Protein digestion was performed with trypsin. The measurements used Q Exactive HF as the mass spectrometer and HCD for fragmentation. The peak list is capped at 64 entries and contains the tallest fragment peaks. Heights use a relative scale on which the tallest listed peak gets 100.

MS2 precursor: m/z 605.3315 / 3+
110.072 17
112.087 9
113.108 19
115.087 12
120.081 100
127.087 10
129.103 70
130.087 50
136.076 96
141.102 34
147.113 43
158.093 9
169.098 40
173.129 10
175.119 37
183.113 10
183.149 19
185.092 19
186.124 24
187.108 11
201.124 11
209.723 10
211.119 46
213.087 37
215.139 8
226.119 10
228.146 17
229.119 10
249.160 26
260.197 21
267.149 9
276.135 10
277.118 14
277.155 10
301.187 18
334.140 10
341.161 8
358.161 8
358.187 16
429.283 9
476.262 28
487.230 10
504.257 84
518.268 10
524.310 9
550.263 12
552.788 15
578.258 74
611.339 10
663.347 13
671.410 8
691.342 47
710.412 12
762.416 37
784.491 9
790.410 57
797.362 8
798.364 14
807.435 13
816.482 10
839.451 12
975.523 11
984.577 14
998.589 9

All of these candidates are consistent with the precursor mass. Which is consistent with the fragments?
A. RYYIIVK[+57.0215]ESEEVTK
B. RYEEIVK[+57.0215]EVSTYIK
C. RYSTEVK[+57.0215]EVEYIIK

B
Matched fragment ions of the b and y series: 1 for A, 11 for B and 2 for C.

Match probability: 90%
Ion assignments: 147.11 = y(1) | 260.20 = y(2) | 524.31 = y(4) | 611.34 = y(5) | 710.41 = y(6) | 839.45 = y(7) | 578.26 = b(4) | 691.34 = b(5) | 790.41 = b(6) | 975.52 = b(7) | 552.79 = b(8)++ | 129.10 = y(1)-H2O | 130.09 = y(1)-NH3 | 550.26 = a(4) | 663.35 = a(5) | 762.42 = a(6) | 112.09 = immonium R-NH3 | 136.08 = immonium Y